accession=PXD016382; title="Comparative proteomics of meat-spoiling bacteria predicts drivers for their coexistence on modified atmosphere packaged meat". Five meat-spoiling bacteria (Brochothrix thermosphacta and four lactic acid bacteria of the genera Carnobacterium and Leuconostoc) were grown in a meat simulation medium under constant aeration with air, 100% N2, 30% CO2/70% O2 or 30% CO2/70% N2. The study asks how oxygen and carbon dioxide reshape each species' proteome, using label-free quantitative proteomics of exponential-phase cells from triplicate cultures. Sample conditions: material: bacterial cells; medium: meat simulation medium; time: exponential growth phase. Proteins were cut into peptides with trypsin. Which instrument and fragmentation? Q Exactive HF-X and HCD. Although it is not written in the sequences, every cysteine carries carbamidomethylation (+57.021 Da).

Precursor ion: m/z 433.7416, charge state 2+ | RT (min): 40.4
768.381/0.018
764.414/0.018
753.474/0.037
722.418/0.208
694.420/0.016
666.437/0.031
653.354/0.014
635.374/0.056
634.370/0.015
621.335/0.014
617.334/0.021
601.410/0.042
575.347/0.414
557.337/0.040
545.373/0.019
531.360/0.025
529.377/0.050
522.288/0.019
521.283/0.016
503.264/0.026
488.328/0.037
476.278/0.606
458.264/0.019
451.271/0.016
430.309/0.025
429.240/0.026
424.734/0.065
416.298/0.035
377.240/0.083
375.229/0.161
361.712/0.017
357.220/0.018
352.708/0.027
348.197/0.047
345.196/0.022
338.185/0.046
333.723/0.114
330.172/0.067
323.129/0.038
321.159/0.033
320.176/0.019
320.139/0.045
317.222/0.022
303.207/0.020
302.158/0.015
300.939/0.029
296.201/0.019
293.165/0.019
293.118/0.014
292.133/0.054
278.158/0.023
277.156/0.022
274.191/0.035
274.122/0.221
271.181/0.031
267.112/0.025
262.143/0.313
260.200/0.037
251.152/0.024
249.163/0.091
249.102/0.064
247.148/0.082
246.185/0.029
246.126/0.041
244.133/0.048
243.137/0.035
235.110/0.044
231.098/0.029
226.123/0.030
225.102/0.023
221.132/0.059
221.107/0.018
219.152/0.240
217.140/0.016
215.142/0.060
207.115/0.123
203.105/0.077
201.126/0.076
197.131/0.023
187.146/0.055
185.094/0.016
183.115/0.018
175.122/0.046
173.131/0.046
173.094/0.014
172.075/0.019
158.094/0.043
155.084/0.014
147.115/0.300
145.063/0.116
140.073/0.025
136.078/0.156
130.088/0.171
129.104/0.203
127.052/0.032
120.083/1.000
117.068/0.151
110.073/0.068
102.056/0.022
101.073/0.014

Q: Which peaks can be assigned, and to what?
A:
147.12 y1 +K
262.14 y2 +D
375.23 y3 +L
476.28 y4 +T
575.35 y5 +V
722.42 y6 +F
361.71 y6++
145.06 b2 +GS
292.13 b3 +F
129.10 y1-H2O
130.09 y1-NH3
244.13 y2-H2O
357.22 y3-H2O
458.26 y4-H2O
557.34 y5-H2O
352.71 y6-H2O++
127.05 b2-H2O
274.12 b3-H2O
117.07 a2
424.73 precursor-H2O++
173.13 internal-VT-CO
183.12 internal-VT-H2O
187.15 internal-TL-CO
197.13 internal-TL-H2O
201.13 internal-VT
207.12 internal-SF-CO
215.14 internal-TL
219.15 internal-FV-CO
235.11 internal-SF
247.15 internal-FV
330.17 internal-TLD
348.20 internal-FVT
429.24 internal-VTLD
120.08 F immonium

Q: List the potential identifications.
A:
1) GSFVTLDK, probability 0.99